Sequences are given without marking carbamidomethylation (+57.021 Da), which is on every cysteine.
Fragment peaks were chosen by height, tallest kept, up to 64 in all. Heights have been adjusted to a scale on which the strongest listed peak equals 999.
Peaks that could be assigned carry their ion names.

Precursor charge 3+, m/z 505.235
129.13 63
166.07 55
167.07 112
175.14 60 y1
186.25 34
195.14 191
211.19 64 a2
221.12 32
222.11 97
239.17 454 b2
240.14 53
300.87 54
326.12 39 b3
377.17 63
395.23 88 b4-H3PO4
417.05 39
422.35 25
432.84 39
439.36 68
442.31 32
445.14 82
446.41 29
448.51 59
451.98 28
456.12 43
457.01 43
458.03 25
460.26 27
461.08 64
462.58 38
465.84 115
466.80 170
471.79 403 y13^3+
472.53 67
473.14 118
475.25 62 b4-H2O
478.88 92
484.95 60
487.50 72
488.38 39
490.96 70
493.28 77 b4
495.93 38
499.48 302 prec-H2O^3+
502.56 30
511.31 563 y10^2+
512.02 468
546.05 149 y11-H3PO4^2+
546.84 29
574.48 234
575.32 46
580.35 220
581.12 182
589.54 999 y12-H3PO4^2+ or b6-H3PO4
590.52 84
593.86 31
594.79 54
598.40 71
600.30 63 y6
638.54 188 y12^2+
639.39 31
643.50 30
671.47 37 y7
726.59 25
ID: THSS[Phospho]PPRAPSSPGR 98%
Elemental formula: C59H97N22O23P
Share of listed intensity explained: 48%
Bond coverage: 7 of 13
Species: Homo sapiens
Neutral mass: 1512.683 Da

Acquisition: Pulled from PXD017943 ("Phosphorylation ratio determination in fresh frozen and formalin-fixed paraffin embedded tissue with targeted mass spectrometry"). Sample source (organism): Homo sapiens. Experimental condition: material: fresh frozen brain tissue; clinical group: normal brain. Which instrument? Orbitrap Fusion Lumos. Low-resolution MS/MS; allow 0.5 m/z on fragment masses.